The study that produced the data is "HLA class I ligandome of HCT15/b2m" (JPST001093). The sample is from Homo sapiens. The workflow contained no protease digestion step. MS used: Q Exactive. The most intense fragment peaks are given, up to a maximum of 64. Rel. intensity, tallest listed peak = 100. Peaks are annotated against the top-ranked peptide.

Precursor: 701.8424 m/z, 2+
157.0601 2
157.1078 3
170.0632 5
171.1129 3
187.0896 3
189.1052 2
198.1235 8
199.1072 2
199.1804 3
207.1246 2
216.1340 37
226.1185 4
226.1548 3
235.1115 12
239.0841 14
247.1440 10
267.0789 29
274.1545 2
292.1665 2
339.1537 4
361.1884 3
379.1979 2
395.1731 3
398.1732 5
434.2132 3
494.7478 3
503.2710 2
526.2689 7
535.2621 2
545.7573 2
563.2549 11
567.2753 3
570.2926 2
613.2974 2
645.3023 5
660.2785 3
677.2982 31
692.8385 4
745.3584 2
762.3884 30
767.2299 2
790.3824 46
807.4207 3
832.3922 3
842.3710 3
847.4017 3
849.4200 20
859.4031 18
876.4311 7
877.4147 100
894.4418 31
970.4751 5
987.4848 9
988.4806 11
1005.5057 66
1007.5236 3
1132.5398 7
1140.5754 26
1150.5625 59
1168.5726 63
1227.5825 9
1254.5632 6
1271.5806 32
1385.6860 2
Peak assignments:
235.1115 → y2
398.1732 → y3
526.2689 → y4
613.2974 → y5
434.2132 → b3
563.2549 → b4
677.2982 → b5
339.1537 → b5++
790.3824 → b6
877.4147 → b7
1005.5057 → b8
1168.5726 → b9
1271.5806 → b10
660.2785 → b5-NH3
859.4031 → b7-H2O
988.4806 → b8-NH3
494.7478 → b8-NH3++
1150.5625 → b9-H2O
1254.5632 → b10-NH3
535.2621 → a4
762.3884 → a6
849.4200 → a7
1140.5754 → a9
692.8385 → p-H2O++
198.1235 → internal-SK-H2O
216.1340 → internal-SK
239.0841 → internal-YC-CO
267.0789 → internal-YC
292.1665 → internal-KY
361.1884 → internal-SKY-H2O
379.1979 → internal-SKY
395.1731 → internal-KYC
Rank 1: RYNENLSKYCI
Conf.: very strong, 99%
Mods: none; Elemental formula: C61H95N17O19S; Cleavages seen: 8 of 10; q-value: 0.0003; Protein match: Citron Rho-interacting kinase (CIT, O14578)